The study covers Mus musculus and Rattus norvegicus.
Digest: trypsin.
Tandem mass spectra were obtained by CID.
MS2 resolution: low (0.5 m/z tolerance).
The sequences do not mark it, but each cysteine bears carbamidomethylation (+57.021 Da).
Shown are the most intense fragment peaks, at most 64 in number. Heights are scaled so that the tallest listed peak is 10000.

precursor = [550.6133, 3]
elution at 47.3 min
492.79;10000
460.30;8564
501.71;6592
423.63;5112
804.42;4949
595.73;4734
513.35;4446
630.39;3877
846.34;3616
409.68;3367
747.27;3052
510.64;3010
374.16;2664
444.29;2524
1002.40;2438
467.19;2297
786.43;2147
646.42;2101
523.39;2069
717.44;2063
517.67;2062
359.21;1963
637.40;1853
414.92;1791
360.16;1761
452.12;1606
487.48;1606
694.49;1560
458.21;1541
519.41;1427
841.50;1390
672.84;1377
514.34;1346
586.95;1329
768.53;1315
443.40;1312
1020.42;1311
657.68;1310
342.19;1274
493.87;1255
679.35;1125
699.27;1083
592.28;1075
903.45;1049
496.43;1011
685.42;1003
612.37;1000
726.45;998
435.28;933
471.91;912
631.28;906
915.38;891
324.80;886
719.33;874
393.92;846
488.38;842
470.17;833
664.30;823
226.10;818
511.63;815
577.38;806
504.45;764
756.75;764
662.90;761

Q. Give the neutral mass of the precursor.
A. 1648.818 Da, the result of (m/z minus 1.00728) times 3.

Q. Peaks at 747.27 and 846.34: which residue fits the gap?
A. Delta = 99.07; match: valine (V) (residue mass 99.07).

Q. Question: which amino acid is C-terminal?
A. R = arginine.

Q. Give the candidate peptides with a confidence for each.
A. M(ox)DNDRVVSSVATALR
Confidence in the match: 99%

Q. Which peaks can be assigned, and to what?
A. 324.80: b5++ | 342.19: y3-NH3 | 359.21: y3 | 374.16: b6++ | 423.63: b7++ | 460.30: y4 | 467.19: b8++ | 510.64: b9++ | 595.73: b11++ | 612.37: y6-H2O | 630.39: y6 | 631.28: y6 13C | 637.40: y12++ or b12-H2O++ | 646.42: b12++ | 672.84: b13-H2O++ | 694.49: y13++ | 717.44: y7 | 719.33: a6 | 747.27: b6 | 804.42: y8 | 846.34: b7 | 903.45: y9 | 915.38: b8-H2O | 1020.42: b9

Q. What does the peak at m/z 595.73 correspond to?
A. The ion b11++ gives the peak at m/z 595.73; it corresponds to the first 11 residues (MDNDRVVSSVA), charge 2+.